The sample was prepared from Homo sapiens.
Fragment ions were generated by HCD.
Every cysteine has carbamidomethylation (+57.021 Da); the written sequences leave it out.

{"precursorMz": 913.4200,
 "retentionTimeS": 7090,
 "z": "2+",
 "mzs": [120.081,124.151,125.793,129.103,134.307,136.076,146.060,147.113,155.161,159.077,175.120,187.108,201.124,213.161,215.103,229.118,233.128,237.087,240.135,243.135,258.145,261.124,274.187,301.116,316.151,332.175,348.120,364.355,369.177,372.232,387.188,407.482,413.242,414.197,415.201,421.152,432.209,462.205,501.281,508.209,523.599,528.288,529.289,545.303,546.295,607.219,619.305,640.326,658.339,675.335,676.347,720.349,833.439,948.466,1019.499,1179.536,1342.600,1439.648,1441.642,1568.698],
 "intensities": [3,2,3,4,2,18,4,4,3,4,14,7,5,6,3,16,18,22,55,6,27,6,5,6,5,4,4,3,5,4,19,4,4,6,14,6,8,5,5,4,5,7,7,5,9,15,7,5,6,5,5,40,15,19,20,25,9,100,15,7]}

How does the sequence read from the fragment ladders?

The 2+ precursor at m/z 913.4200 corresponds to a neutral mass of 1824.825 Da.

With water plus a proton (19.018) as the starting point, the y ladder from the C-terminus reads:
y1 175.120: +156.102 = R
y2 274.187: +99.067 = V
y? 619.305: +345.118 = a gap, left open
y? 720.349: +101.044 = T
y? 833.439: +113.090 = L/I
y? 948.466: +115.027 = D
y? 1019.499: +71.033 = A
y? 1179.536: +160.037 = C(+57.02)
y? 1342.600: +163.064 = Y
y? 1439.648: +97.048 = P
y? 1568.698: +129.050 = E
The gap from the last y ion to the whole peptide (MH+) is 257.13, which corresponds to a gap consistent with A + W, or E + K, or R + T

b ions, from the N-terminus, starting at a proton (1.007):
b2 159.077: +158.070 = a gap consistent with A + S, or G + T
b3 258.145: +99.068 = V
b4 387.188: +129.043 = E

What the steps support is <gap 158.070>VEPYCADLT<gap 345.118>VR; they leave the rest open. Any L could be I.

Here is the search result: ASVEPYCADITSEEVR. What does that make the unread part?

AS accounts for the 158.070 gap (calc. 158.069).
SEE accounts for the 345.118 gap (calc. 345.117).
Its calculated mass is 1824.820 Da, and the precursor gives 1824.825.

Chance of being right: 0.99
Assignments: 175.12 (y1), 274.19 (y2), 619.31 (y5), 720.35 (y6), 833.44 (y7), 948.47 (y8), 1019.50 (y9), 1179.54 (y10), 1342.60 (y11), 1439.65 (y12), 1568.70 (y13), 159.08 (b2), 258.15 (b3), 387.19 (b4), 240.14 (b3-H2O), 369.18 (b4-H2O), 187.11 (internal SV), 201.12 (internal VE-CO), 229.12 (internal VE), 233.13 (internal PY-CO), 261.12 (internal PY), 316.15 (internal SVE), 421.15 (internal PYC), 607.22 (internal PYCAD), 136.08 (imm Y)